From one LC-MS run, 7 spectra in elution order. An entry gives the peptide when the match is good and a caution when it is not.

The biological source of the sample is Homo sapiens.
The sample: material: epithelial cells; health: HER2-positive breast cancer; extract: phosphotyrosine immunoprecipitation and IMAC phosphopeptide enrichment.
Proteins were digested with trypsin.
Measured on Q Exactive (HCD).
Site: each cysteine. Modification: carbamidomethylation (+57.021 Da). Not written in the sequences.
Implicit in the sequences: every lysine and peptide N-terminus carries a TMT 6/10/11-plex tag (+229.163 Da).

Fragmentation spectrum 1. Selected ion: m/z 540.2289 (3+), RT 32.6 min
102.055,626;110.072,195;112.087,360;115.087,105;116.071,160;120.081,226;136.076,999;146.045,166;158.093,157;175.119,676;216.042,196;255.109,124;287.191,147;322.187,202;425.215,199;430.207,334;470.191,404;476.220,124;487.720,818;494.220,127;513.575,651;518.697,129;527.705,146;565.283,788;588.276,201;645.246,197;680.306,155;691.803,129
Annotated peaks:
- 112.09: immonium R-NH3
- 136.08: immonium Y
- 158.09: y1-NH3+
- 175.12: y1+
- 216.04: immonium Y(ph)
- 287.19: b1+
- 425.22: y3+
- 470.19: y6++
- 476.22: b6++
- 518.70: y7-H2O++
- 527.71: y7++
- 565.28: b3+
- 680.31: b4+
Leading candidate: GYDDRDY(+79.97)YSR
Conf.: 90%
Close rivals: GY(+79.97)DDRDYYSR (5%)
The doubt is over which residue is modified.
Calculated mass: 1617.6664 Da
Intensity explained: 51%
Observed mass: 1617.665 Da

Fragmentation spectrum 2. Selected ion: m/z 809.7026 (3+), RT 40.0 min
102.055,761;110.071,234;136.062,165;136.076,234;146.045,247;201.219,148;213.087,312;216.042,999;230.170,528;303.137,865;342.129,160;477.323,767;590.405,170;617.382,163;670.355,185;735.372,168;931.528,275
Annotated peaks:
- 102.06: immonium E
- 136.08: immonium Y
- 216.04: immonium Y(ph)
- 230.17: whole tag
- 342.13: internal EPD
- 477.32: y2+
- 590.41: y3+
- 931.53: y6+
Leading candidate: M(+15.99)LEDSESSY(+79.97)EPDELTK
Conf.: 35%
Close rivals: M(+15.99)LEDS(+79.97)ESSYEPDELTK (10%); M(+15.99)LEDSES(+79.97)SYEPDELTK (5%); M(+15.99)LEDSESS(+79.97)YEPDELTK (5%)
The doubt is over which residue is modified.
Observed mass: 2426.086 Da

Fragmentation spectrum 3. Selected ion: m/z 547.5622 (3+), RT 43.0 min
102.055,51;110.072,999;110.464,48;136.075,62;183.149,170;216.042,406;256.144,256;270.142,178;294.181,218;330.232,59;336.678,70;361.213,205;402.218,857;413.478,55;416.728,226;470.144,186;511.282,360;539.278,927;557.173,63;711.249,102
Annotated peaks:
- 110.07: immonium H
- 136.08: immonium Y
- 216.04: immonium Y(ph)
- 270.14: b3++
- 402.22: b2+
- 416.73: b6-H3PO4++
- 470.14: y3+
- 511.28: a3+
- 539.28: b3+
- 557.17: y4+
- 711.25: y6+
Leading candidate: GDHPLT(+79.97)PGSHY(+79.97)A
Conf.: 90%
Close rivals: none in contention
Calculated mass: 1639.6636 Da
Intensity explained: 79%
Observed mass: 1639.665 Da

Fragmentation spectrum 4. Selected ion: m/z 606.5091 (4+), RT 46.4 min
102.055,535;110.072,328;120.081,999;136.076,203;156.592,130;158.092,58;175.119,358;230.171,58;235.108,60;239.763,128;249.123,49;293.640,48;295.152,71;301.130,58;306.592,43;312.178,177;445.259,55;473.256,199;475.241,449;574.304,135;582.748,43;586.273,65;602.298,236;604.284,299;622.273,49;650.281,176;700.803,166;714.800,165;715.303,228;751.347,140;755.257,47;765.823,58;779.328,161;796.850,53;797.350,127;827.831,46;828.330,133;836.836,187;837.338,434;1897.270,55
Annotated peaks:
- 102.06: immonium E
- 110.07: immonium H
- 120.08: immonium F
- 136.08: immonium Y
- 156.59: y2++
- 158.09: y1-NH3+
- 175.12: y1+
- 230.17: whole tag
- 293.64: y4-H2O++
- 295.15: y2-NH3+
- 301.13: internal YH
- 312.18: y2+
- 445.26: a3+
- 473.26: b3+
- 475.24: y3+
- 574.30: a4+
- 586.27: y4-H2O+
- 602.30: b4+
- 604.28: y4+
- 650.28: b10++
- 714.80: b11++
- 715.30: b11++ iso1
- 751.35: y5+
- 779.33: b12++
- 827.83: b13-H2O++
- 828.33: b13-NH3++
- 836.84: b13++
Leading candidate: GGEEPGRSY(+79.97)GEEDFEYHR
Conf.: 95%
Close rivals: none in contention
Calculated mass: 2422.0066 Da
Intensity explained: 81%
Observed mass: 2422.007 Da

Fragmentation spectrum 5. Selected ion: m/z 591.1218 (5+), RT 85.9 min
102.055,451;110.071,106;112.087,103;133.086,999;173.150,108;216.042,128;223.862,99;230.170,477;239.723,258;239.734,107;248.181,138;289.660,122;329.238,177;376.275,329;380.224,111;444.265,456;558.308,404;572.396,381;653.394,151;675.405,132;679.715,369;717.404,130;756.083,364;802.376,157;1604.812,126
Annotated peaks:
- 102.06: immonium E
- 110.07: immonium H
- 112.09: immonium R-NH3
- 216.04: immonium Y(ph)
- 230.17: whole tag
- 329.24: b1+
- 376.28: y1+
- 444.27: b2+
- 558.31: b3+
- 572.40: y3+
- 679.72: y12+++
- 717.40: y13+++
- 802.38: b5+
Leading candidate: VDNEDIY(+79.97)ESRHEIKLPVK
Conf.: 75%
Close rivals: VDNEDIYES(+79.97)RHEIKLPVK (15%)
The doubt is over which residue is modified.
Observed mass: 2950.573 Da

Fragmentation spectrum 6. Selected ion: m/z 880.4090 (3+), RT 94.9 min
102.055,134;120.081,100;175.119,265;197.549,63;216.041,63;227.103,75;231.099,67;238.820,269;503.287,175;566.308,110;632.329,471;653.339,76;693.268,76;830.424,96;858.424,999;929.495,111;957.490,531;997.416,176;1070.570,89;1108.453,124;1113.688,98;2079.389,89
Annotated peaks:
- 102.06: immonium E
- 120.08: immonium F
- 175.12: y1+
- 216.04: immonium Y(ph)
- 227.10: internal EP
- 231.10: internal ET
- 503.29: b2+
- 566.31: y4+
- 632.33: b3+
- 653.34: y5+
- 830.42: a5+
- 858.42: b5+
- 929.50: a6+
- 957.49: b6+
- 997.42: y7+
- 1070.57: b7+
- 1108.45: y8-H2O+
Leading candidate: LCEPEVLNSLEETY(+79.97)SPFFR
Conf.: 85%
Close rivals: none in contention
Calculated mass: 2638.2229 Da
Intensity explained: 86%
Observed mass: 2638.205 Da

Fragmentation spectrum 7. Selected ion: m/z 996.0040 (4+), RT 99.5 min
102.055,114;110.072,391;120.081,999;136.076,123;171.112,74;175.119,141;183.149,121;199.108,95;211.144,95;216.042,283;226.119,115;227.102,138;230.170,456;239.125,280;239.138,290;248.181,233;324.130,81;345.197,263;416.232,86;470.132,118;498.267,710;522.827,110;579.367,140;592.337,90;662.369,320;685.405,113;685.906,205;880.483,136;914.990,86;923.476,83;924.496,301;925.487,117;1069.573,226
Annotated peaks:
- 102.06: immonium E
- 110.07: immonium H
- 120.08: immonium F
- 136.08: immonium Y
- 175.12: y1+
- 216.04: immonium Y(ph)
- 230.17: whole tag
- 324.13: internal AHD
- 416.23: b2+
- 522.83: b6++
- 579.37: b7++
- 685.41: b9++
- 880.48: b12++
- 914.99: b13-H2O++
- 1069.57: y9+
Leading candidate: ADTGLKLPDFQDSIFEY(+79.97)FNTAPLAHDLTFR
Conf.: 55%
Close rivals: none in contention
Observed mass: 3979.987 Da